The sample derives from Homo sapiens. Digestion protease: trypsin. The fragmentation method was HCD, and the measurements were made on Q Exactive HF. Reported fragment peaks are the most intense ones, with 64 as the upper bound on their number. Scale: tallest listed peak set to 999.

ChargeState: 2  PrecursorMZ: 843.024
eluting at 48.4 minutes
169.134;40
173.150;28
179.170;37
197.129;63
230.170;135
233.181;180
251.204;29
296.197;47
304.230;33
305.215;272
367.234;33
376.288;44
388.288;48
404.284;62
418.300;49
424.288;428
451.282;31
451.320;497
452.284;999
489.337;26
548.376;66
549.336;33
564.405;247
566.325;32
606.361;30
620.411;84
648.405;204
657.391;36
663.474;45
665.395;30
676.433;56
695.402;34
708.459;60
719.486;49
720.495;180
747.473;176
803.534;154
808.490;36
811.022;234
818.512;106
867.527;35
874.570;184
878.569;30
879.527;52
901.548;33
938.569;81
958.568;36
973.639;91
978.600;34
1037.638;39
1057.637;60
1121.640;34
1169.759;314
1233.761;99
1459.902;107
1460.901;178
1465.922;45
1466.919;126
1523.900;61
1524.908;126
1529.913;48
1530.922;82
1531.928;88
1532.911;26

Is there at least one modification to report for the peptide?
Yes - a TMTpro tag on the N-terminus, oxidation on M6 and a TMTpro tag on K10.

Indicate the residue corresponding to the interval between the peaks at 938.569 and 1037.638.
Spacing 99.069 -> valine (V), residue mass 99.068.

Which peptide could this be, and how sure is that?
(tmtpro)-FPVVAM(ox)GVLK(tmtpro) (0.99)

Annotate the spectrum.
451.320: y1; 564.405: y2; 663.474: y3; 720.495: y4; 867.527: y5; 938.569: y6; 1037.638: y7; 1233.761: y9; 452.284: b1; 549.336: b2; 648.405: b3; 747.473: b4; 818.512: b5; 1121.640: b8; 803.534: y5-CH4SO; 874.570: y6-CH4SO; 973.639: y7-CH4SO; 1169.759: y9-CH4SO; 901.548: b6-CH4SO; 958.568: b7-CH4SO; 1057.637: b8-CH4SO; 424.288: a1; 620.411: a3; 811.022: precursor-CH4SO 2+; 169.134: int PV-CO; 197.129: int PV; 296.197: int PVV; 367.234: int PVVA; 305.215: whole tag

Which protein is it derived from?
Negative elongation factor C/D (NELFCD, Q8IXH7), residues 420 to 429.